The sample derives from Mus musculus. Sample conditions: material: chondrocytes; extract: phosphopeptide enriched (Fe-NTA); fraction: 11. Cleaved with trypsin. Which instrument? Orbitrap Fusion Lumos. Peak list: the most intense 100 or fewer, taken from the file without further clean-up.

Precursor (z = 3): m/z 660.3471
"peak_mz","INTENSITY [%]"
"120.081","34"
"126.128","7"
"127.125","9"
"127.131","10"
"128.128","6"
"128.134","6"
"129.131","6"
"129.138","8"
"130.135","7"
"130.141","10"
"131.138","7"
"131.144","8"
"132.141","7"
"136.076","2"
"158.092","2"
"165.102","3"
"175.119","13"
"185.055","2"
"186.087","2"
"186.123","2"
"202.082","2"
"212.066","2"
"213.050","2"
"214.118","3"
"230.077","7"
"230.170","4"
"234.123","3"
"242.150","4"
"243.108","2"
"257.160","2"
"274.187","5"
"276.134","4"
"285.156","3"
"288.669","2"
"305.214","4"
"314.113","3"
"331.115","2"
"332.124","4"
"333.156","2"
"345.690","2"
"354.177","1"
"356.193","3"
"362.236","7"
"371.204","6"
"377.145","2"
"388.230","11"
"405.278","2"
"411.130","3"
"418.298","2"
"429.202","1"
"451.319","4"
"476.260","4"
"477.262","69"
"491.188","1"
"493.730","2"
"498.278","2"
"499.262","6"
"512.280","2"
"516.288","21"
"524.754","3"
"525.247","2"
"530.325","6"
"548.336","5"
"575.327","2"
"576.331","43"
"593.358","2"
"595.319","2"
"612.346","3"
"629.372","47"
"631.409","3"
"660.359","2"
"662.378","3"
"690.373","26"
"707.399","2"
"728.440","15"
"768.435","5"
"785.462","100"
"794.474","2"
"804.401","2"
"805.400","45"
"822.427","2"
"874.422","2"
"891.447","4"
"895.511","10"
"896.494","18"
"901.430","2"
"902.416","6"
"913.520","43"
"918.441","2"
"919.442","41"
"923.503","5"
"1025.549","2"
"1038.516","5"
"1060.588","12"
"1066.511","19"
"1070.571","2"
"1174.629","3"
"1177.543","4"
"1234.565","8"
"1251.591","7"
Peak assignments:
y1 175.119
y2 274.187
y3 388.230
y4 516.288
y5 629.372
y6 728.440
y7 785.462
y8 913.520
y9 1060.588
y10 1174.629
b1 362.236
b2 477.262
b3 576.331
b4 690.373
b5 805.400
b6 919.442
b7 1066.511
b9 1251.591
y1-NH3 158.092
y2-NH3 257.160
y3-NH3 371.204
y4-H2O 498.278
y4-NH3 499.262
y5-NH3 612.346
y7-NH3 768.435
y8-NH3 896.494
b6-H2O 901.430
b6-NH3 902.416
b8-NH3 1177.543
b9-NH3 1234.565
a3 548.336
a4 662.378
a6 891.447
a7 1038.516
internal QG 186.087
internal VN-CO 186.123
internal ND-CO 202.082
internal VN 214.118
internal ND 230.077
internal LQ 242.150
internal QN 243.108
internal FQ 276.134
internal QGV 285.156
internal FQG 333.156
internal LQN 356.193
internal DNF 377.145
internal NDNF 491.188
immonium F 120.081
tag ion 305.214
tag reporter 126.128
tag reporter 127.125
tag reporter 127.131
tag reporter 128.128
tag reporter 128.134
tag reporter 129.131
tag reporter 129.138
tag reporter 130.135
tag reporter 130.141
tag reporter 131.138
tag reporter 131.144
tag reporter 132.141
Interpretation: (+304.21)-GDVNDNFQGVLQNVR (confidence 99%)
Modifications: a TMTpro tag on the N-terminus | Chemical formula: C78[13C]7H136N24[15N]2O28 | Precursor mass error: +0.1 ppm | Source protein: Thrombospondin-1 (Thbs1, P35441) | Protein positions: 202-216 | Precursor neutral mass: 1978.019 Da | Residues whose order the peaks leave open: none